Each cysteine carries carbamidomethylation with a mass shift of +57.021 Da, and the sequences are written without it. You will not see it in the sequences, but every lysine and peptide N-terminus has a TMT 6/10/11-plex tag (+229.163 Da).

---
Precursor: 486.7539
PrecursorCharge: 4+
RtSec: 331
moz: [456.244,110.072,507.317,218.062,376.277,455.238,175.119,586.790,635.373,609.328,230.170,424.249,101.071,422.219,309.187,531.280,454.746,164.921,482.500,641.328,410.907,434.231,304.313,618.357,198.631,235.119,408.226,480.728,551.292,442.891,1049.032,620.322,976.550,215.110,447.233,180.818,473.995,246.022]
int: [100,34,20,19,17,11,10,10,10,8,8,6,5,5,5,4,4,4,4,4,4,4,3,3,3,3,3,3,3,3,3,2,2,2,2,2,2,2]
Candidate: GHAGGPHSNQHQMK
Assignment confidence: fairly confident, 90%
Modifications: only the fixed ones; Elemental formula: C76[13C]8H132N26[15N]2O23S; Intensity explained: 39%; Backbone bonds with an ion: 7 of 13; Residues whose order the peaks leave open: G1-H2, A3-G5, P6-H7, S8-Q10
Ions assigned: {"376.277": "y1", "507.317": "y2", "635.373": "y3", "551.292": "y7^2", "424.249": "b2", "609.328": "b5", "422.219": "b7^2", "586.790": "b10^2", "618.357": "y3-NH3", "482.500": "prec-NH3^4", "101.071": "imm(Q)", "110.072": "imm(H)", "230.170": "tag ion"}

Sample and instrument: The origin of the sample is Rattus norvegicus. Sample details: material: adenohypophysis; multiplexed conditions: negative control and GnRH (gonadorelin) treated. Peptides were generated by digestion with trypsin. Spectra from Q Exactive HF, fragmentation method HCD.